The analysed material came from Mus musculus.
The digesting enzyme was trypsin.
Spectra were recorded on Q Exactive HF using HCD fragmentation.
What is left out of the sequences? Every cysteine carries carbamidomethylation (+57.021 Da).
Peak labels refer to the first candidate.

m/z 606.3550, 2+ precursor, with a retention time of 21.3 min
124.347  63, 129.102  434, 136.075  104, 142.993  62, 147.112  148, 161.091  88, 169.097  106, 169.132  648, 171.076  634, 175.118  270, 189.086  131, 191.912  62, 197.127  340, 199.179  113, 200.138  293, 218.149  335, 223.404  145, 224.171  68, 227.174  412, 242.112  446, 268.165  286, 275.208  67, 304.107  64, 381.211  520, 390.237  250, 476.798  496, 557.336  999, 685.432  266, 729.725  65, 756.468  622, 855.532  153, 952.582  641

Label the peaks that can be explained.
a2 161.091; internal AP 169.097; internal PV-CO 169.132; b2-H2O 171.076; y1 175.118; b2 189.086; internal PV 197.127; internal AK 200.138; b3-H2O 242.112; internal APV 268.165; y9^2+ 476.798; y5 557.336; y6 685.432; y7 756.468; y8 855.532; y9 952.582

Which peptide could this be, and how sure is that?
STAPVAKPLATR
Posterior probability: 99%
Not ruled out: none

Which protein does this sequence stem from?
Polycomb protein Suz12 (Suz12, Q80U70), residues 371 to 382.

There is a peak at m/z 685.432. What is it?
The ion y6 accounts for m/z 685.432: the last 6 residues (KPLATR), charge 1+.

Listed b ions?
b2.

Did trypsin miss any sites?
Count: 0.